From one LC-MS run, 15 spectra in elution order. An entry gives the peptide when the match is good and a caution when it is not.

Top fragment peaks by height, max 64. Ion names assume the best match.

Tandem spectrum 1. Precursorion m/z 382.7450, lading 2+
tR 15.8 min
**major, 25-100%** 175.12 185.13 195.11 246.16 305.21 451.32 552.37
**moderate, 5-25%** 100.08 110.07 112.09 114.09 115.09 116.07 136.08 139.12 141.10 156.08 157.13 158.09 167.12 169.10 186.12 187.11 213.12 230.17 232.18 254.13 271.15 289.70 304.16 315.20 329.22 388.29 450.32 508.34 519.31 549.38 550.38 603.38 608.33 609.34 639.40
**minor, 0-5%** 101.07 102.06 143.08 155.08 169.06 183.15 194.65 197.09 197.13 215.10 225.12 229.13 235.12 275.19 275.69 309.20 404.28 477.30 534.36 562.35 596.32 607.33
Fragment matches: no assignments
Best hit: unassigned

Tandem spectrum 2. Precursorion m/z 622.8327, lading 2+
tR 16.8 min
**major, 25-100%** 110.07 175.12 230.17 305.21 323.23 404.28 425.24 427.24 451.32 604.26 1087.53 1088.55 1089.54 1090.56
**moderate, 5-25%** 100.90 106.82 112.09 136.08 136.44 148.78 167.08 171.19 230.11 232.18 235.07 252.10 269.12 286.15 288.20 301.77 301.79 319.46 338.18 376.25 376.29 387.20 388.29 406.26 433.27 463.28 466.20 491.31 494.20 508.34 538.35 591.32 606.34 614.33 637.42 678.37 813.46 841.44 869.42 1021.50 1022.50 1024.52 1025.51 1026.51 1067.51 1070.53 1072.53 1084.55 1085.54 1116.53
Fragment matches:
mz,ion
175.12,y1 +R
869.42,y7
376.25,b1 +[+304.2071]-A
463.28,b2 +S
678.37,b4 +QS
841.44,b5 +Y
1070.53,b7 +TQ
286.15,y2-NH3
387.20,y3-NH3
614.33,precursor-NH3²⁺
112.09,Imm-R-NH3
136.08,Imm-Y
305.21,cleaved tag
Best hit: [+304.2071]-ASQSYTQR
Conf.: 65%

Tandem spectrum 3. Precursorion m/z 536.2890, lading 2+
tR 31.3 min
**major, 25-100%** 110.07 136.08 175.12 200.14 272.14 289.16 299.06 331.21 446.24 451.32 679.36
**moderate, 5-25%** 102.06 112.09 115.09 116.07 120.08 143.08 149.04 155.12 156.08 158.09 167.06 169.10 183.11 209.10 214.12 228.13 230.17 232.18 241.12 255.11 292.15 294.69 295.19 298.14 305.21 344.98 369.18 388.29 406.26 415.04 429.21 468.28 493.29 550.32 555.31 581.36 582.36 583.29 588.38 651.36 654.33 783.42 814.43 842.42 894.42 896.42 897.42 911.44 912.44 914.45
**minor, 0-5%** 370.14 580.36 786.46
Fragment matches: no assignments
Best hit: no confident match

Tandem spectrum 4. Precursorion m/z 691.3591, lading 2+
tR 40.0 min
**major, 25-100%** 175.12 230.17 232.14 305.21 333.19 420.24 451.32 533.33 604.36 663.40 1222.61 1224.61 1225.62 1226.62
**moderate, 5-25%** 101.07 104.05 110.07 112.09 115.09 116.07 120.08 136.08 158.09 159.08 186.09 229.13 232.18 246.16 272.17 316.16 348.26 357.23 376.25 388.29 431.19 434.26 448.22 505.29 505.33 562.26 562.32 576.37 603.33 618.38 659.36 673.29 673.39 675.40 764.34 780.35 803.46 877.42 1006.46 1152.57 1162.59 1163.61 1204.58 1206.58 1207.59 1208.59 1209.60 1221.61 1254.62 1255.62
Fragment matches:
mz,ion
175.12,y1 +R
246.16,y2 +A
333.19,y3 +S
448.22,y4 +D
764.34,y7 +GQM
877.42,y8 +L
1006.46,y9 +E
376.25,b1 +[+304.2071]-A
505.29,b2 +E
618.38,b3 +L
675.40,b4 +G
803.46,b5 +Q
1207.59,b9
158.09,y1-NH3
229.13,y2-NH3
316.16,y3-NH3
431.19,y4-NH3
348.26,a1
101.07,Imm-Q
104.05,Imm-M
112.09,Imm-R-NH3
305.21,cleaved tag
1208.59,b9 13C
Best hit: [+304.2071]-AELGQMDSAR
Conf.: 99%
Molecular formula: C50[13C]7H97N15[15N]2O20S | Precursor mass error: +3.2 ppm

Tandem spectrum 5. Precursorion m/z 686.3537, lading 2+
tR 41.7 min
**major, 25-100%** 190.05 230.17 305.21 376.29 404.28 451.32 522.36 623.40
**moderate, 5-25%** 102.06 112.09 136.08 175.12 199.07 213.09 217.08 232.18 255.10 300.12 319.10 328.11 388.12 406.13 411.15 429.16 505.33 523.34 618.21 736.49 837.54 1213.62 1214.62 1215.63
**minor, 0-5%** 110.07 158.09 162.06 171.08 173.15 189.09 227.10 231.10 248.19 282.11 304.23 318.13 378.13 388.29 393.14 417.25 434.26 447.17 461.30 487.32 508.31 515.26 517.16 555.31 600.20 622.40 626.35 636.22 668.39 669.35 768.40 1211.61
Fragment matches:
mz,ion
451.32,y1 +K[+304.2071]
522.36,y2 +A
623.40,y3 +T
736.49,y4 +L
837.54,y5 +T
190.05,b1 +[+42.0106]-M[+15.9949]
319.10,b2 +E
406.13,b3 +S
636.22,b5 +ET
505.33,y2-NH3
255.10,b2-CH4SO
388.12,b3-H2O
517.16,b4-H2O
618.21,b5-H2O
162.06,a1
378.13,a3
300.12,int SET-H2O
318.13,int SET
447.17,int ESET
102.06,Imm-E
305.21,cleaved tag
Best hit: [+42.0106]-M[+15.9949]ESETLTAK[+304.2071]
Conf.: 99%
Molecular formula: C51[13C]7H99N11[15N]2O22S | Precursor mass error: +0.3 ppm

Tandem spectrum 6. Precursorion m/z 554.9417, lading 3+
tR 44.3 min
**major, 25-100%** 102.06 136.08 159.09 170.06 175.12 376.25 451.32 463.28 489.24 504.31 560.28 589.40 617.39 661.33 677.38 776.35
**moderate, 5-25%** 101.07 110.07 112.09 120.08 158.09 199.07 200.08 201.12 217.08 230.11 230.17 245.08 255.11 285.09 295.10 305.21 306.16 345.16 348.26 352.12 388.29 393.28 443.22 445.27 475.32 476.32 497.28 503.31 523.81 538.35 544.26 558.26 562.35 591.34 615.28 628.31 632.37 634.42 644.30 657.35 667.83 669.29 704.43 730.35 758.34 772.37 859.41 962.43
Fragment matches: no assignments
Best hit: no peptide assigned

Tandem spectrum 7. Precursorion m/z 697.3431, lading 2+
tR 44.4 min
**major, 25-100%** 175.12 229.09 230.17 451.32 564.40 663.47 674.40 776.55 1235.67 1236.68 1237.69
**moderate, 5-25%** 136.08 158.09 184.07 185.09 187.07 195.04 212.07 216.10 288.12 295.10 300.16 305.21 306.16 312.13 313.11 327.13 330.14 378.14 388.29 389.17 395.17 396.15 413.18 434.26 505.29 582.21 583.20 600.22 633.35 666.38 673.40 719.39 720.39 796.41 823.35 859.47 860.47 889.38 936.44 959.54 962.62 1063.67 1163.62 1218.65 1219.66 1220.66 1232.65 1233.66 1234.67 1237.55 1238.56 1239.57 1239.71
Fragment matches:
mz,ion
175.12,y1 +R
306.16,y2 +M
889.38,y6
505.29,b2 +[+304.2071]-AE
633.35,b3 +Q
796.41,b4 +Y
158.09,y1-NH3
136.08,Imm-Y
305.21,cleaved tag
Best hit: [+304.2071]-AEQYYEMR
Conf.: 75%

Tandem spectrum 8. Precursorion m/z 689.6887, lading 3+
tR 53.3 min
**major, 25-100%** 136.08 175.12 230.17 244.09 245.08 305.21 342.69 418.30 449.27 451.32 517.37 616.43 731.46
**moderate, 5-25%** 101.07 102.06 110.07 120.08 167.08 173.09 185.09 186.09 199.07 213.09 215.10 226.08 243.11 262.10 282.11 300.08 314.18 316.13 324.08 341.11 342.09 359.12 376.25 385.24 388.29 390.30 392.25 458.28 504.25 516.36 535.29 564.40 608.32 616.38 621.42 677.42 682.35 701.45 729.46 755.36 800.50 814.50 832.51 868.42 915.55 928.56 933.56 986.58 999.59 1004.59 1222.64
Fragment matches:
mz,ion
451.32,y1 +K[+304.2071]
564.40,y2 +L
621.42,y3 +G
608.32,b3 +[+304.2071]-TSD
755.36,b4 +M[+15.9949]
102.06,Imm-E
136.08,Imm-Y
305.21,cleaved tag
Best hit: [+304.2071]-TSDM[+15.9949]IGYDENGLK[+304.2071]
Conf.: 75%

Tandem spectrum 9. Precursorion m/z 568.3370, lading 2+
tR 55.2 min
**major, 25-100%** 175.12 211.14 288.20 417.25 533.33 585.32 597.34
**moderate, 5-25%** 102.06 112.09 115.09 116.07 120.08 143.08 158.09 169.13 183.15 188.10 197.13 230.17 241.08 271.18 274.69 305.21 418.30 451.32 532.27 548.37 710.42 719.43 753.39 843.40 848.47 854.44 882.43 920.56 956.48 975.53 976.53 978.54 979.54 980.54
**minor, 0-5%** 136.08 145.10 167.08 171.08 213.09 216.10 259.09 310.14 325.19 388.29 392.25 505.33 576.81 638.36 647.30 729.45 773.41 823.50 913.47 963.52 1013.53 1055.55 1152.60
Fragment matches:
mz,ion
175.12,y1 +R
288.20,y2 +I
417.25,y3 +E
532.27,y4 +D
392.25,b1 +[+304.2071]-S
505.33,b2 +L
719.43,b4 +VD
848.47,b5 +E
158.09,y1-NH3
271.18,y2-NH3
102.06,Imm-E
112.09,Imm-R-NH3
305.21,cleaved tag
Best hit: [+304.2071]-SLVDEIR
Conf.: 90%
Molecular formula: C43[13C]7H87N11[15N]2O16 | Precursor mass error: +2.2 ppm | Protein: THO complex subunit 7B (THO7B, Q9M8T6) | Species: Arabidopsis thaliana

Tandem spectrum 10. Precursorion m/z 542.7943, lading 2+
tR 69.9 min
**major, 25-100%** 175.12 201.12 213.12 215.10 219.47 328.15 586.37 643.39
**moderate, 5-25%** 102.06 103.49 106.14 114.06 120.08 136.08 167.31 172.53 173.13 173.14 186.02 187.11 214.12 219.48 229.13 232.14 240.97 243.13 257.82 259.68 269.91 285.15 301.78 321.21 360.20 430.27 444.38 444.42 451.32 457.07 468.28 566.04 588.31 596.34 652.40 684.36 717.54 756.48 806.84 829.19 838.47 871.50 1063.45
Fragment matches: no assignments
Best hit: no peptide assigned

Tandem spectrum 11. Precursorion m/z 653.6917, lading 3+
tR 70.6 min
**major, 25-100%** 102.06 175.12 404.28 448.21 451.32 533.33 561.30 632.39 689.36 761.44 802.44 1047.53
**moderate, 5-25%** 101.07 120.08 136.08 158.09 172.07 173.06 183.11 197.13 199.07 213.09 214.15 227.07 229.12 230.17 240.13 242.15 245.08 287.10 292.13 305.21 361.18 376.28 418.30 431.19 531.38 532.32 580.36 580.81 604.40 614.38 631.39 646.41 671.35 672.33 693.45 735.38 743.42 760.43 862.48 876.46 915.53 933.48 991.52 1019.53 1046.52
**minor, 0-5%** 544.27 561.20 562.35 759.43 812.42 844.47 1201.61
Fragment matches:
mz,ion
451.32,y1 +K[+304.2071]
580.36,y2 +E
693.45,y3 +L
418.30,b1 +[+304.2071]-I
531.38,b2 +I
646.41,b3 +D
761.44,b4 +D
862.48,b5 +T
991.52,b6 +E
562.35,y2-H2O
743.42,b4-H2O
844.47,b5-H2O
101.07,Imm-Q
102.06,Imm-E
305.21,cleaved tag
Best hit: [+304.2071]-IIDDTEQM[+15.9949]LEK[+304.2071]
Conf.: 99%
Molecular formula: C72[13C]14H145N15[15N]4O29S | Precursor mass error: +0.3 ppm
Probable second peptide in the scan: [+304.2071]-VEVEDGNILQISGER/3 at m/z 654.69, with y1 175.12, y3 361.18, y4 448.21, b2 533.33, y5 561.30, b3 632.39, y6 689.36, y7 802.44, b5 876.46, y8 915.53, b6 933.48, b7 1047.53, y11 1201.61

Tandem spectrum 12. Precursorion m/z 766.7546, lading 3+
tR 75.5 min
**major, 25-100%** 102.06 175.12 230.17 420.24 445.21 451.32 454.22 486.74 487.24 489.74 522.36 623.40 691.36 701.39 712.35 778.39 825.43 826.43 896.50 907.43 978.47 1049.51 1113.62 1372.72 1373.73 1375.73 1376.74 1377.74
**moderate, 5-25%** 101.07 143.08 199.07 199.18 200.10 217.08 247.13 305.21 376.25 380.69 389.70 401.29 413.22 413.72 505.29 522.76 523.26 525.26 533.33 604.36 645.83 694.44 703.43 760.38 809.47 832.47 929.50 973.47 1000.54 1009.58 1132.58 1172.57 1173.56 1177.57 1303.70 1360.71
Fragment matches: no assignments
Best hit: unknown
A peptide near this m/z would explain some peaks: [+304.2071]-DLAVEGNEIIR/2 at m/z 766.93, with y1 175.12, y3 401.29, b2 533.33, b3 604.36, y6 701.39, b4 703.43, b5 832.47, y8 929.50, y9 1000.54, y10 1113.62, b8 1132.58

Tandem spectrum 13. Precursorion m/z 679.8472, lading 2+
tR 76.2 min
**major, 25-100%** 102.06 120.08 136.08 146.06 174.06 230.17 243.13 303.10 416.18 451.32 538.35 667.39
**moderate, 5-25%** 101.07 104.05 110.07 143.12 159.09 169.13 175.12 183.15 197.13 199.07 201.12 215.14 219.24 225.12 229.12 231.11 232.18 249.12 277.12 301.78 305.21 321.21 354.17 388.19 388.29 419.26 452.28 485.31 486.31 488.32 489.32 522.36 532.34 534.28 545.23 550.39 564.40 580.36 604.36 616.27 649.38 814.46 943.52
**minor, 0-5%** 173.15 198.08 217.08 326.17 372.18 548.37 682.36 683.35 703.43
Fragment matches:
mz,ion
451.32,y1 +K[+304.2071]
538.35,y2 +S
667.39,y3 +E
814.46,y4 +F
174.06,b1 +[+42.0106]-M
303.10,b2 +E
416.18,b3 +L
545.23,b4 +E
649.38,y3-H2O
146.06,a1
388.19,a3
199.07,int ES-H2O
215.14,int EL-CO
217.08,int ES
225.12,int EL-H2O
243.13,int EL
249.12,int EF-CO
277.12,int EF
354.17,int ELE-H2O
372.18,int ELE
102.06,Imm-E
104.05,Imm-M
120.08,Imm-F
305.21,cleaved tag
Best hit: [+42.0106]-MELEFESK[+304.2071]
Conf.: 95%
Molecular formula: C54[13C]7H96N10[15N]2O20S | Precursor mass error: +2.8 ppm

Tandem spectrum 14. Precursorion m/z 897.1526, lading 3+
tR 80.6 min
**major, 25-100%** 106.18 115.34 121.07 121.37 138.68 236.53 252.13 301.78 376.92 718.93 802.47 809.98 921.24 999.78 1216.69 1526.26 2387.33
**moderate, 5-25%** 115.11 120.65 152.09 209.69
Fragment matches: no assignments
Best hit: no confident match

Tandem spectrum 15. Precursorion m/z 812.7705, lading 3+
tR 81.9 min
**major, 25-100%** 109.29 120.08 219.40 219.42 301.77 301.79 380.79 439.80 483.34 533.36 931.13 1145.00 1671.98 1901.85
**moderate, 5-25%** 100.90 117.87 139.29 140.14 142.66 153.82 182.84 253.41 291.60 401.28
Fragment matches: no assignments
Best hit: no confident match

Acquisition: The sample is from Arabidopsis thaliana. The peptides come from proteins digested with trypsin. How were the spectra acquired? On Q Exactive HF, using HCD.